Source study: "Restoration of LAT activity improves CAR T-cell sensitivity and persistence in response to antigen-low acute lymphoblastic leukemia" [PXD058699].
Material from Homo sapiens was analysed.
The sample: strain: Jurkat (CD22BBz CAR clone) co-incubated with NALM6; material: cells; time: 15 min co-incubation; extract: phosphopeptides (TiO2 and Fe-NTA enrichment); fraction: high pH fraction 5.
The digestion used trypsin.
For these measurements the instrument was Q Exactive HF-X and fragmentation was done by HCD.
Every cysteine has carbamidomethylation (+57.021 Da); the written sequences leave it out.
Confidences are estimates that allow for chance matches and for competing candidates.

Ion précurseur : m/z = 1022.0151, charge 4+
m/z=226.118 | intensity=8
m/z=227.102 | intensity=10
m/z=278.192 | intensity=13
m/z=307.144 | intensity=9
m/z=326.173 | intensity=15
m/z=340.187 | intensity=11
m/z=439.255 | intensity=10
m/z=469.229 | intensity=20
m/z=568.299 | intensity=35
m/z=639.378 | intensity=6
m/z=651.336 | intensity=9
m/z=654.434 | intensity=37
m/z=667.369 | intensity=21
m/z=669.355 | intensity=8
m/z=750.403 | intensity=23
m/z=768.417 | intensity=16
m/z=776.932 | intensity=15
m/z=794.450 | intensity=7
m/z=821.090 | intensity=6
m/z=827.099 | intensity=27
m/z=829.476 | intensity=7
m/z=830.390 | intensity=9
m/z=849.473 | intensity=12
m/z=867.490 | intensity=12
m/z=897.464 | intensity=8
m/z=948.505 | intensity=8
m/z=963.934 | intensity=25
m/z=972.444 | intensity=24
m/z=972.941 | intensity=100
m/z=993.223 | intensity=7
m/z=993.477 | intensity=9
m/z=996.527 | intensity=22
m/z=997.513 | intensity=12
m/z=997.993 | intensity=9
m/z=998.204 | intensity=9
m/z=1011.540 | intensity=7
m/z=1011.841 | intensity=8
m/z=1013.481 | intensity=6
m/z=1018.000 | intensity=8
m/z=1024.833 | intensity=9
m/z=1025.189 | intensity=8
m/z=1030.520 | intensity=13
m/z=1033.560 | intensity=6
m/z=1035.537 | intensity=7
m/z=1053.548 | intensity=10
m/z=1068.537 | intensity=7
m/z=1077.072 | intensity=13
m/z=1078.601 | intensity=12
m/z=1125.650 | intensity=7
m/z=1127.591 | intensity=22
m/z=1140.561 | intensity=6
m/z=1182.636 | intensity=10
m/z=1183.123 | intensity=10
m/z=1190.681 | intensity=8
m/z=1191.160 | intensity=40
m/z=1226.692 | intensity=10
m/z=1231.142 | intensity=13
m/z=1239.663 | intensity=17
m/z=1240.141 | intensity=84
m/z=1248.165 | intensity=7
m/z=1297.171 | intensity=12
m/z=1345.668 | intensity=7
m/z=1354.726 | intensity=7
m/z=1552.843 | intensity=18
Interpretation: VPEIEVTVEGPNNNNPQTSAVR[Label:13C(6)]T[Phospho]PTQTNGSNVPFK[Label:2H(4)]PR[Label:13C(6)]
Confidence in the match: 0.80
Alternative assignments: VPEIEVTVEGPNNNNPQTS[Phospho]AVR[Label:13C(6)]TPTQTNGSNVPFK[Label:2H(4)]PR[Label:13C(6)] - 0.05; PVEIEVTVEGPNNNNPQTSAVR[Label:13C(6)]T[Phospho]PTQTNGSNVPFK[Label:2H(4)]PR[Label:13C(6)] - 0.05
From protein: General transcription factor II-I (GTF2I, P78347)
Protein's organism: Homo sapiens
Precursor neutral mass: 4084.031 Da
Fragment assignments for the first candidate: internal-PQ at 226.118, internal-PE at 227.102, y2 at 278.192, b3 at 326.173, internal-PEI at 340.187, b4 at 439.255, internal-PEIE at 469.229, b5 at 568.299, a6 at 639.378, y5 at 654.434, b6 at 667.369, y12-NH3(2+) at 669.355, b7-H2O at 750.403, b7 at 768.417, y14(2+) at 776.932, y22(3+) at 827.099, b8-H2O at 849.473, b8 at 867.490, y16(2+) at 948.505, b9 at 996.527, precursor-H3PO4(4+) at 997.513, y28(3+) at 1030.520, y18(2+) at 1033.560, b10-H2O at 1035.537, b10 at 1053.548, y19-NH3(2+) at 1068.537, y19(2+) at 1077.072, y20-H3PO4(2+) at 1078.601, y10 at 1125.650, y20(2+) at 1127.591, y21-NH3(2+) at 1183.123, y22-H3PO4(2+) at 1191.160, y11 at 1226.692, y22-H2O(2+) at 1231.142, y22(2+) at 1240.141, y23-H3PO4(2+) at 1248.165, y23(2+) at 1297.171, y24-NH3(2+) at 1345.668, y14 at 1552.843